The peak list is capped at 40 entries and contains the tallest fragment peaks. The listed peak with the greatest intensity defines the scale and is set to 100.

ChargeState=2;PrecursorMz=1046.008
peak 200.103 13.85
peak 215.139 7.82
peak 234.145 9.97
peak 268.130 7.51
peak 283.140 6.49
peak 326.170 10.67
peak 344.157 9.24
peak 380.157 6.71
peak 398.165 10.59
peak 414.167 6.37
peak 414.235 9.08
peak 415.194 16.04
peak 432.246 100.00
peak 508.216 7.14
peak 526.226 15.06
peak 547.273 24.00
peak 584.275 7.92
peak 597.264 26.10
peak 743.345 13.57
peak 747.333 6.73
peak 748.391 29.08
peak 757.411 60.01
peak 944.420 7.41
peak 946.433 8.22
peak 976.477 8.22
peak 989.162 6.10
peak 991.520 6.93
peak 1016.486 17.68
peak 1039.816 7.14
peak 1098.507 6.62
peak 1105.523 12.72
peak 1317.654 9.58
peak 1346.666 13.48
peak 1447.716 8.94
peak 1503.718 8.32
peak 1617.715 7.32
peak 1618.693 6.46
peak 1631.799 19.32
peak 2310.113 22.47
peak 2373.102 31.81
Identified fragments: y8 (976.477), y9 (1105.523), y11 (1346.666), y12 (1447.716), y14 (1631.799), b2 (215.139), b10-NH3 (1098.507)
Match: ITMNPSTLQEMLNDVEQK, 0.90
Modifications: none | Calculated monoisotopic mass: 2090.0024 Da | Matched intensity: 13% | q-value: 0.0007 | Protein: Kinesin-like protein KAR3 (KAR3, P17119) | Location: 234-251 | Measured neutral mass: 2090.001 Da | Order not shown by the fragments: I1-T2, M3-N4, P5-S6, L8-Q9, M11-K18

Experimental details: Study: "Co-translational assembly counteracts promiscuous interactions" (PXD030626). The sample under study is from Saccharomyces cerevisiae. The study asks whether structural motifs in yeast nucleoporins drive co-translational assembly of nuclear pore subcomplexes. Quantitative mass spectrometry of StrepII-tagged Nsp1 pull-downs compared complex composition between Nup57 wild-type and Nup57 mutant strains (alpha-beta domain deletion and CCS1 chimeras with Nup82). The proteins had been digested by trypsin. Run on Orbitrap Fusion Lumos. Note that fragments of known charge are reported as if singly charged.